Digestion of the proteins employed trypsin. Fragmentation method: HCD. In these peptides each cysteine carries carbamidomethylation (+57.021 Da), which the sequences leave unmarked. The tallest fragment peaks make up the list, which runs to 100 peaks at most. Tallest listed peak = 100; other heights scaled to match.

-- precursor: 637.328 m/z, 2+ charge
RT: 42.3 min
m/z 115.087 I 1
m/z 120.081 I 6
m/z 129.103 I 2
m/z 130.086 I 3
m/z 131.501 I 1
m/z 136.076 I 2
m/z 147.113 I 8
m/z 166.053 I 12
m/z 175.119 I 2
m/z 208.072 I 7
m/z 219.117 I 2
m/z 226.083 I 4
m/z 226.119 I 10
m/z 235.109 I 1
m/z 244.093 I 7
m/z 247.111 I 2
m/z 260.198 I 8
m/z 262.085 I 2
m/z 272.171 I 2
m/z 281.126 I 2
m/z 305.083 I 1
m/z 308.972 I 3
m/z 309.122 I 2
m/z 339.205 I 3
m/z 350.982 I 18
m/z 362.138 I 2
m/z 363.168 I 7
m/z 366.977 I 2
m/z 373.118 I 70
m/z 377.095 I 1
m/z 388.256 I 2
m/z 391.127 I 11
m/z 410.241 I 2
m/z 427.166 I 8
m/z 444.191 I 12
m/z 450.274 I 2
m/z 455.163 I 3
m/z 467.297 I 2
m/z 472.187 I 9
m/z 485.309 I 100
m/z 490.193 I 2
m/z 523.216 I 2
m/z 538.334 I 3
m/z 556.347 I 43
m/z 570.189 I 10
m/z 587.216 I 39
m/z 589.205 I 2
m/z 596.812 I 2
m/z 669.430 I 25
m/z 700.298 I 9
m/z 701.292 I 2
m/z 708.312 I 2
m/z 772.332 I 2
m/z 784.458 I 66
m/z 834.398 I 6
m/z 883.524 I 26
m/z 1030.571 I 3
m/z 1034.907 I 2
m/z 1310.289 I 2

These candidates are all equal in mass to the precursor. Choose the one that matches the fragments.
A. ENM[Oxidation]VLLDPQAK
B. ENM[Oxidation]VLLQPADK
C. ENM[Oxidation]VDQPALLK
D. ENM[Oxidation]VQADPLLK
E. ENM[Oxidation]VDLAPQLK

Chosen: E (ENM[Oxidation]VDLAPQLK). b and y ions matched: 7 for A, 7 for B, 9 for C, 8 for D and 12 for E.

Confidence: near certain, 99%
Peak annotations:
y1: 147.113
y2: 260.198
y3: 388.256
y4: 485.309
y5: 556.347
y6: 669.430
y7: 784.458
y8: 883.524
y9: 1030.571
b2: 244.093
b3: 391.127
b4: 490.193
y1-H2O: 129.103
y1-NH3: 130.086
y4-H2O: 467.297
b2-H2O: 226.083
b3-H2O: 373.118
b4-H2O: 472.187
b5-H2O: 587.216
b6-H2O: 700.298
int. M[Oxidation]V-CO: 219.117
int. PQ: 226.119
int. M[Oxidation]V: 247.111
int. NM[Oxidation]: 262.085
int. PQL: 339.205
int. M[Oxidation]VD: 362.138
int. LAPQ: 410.241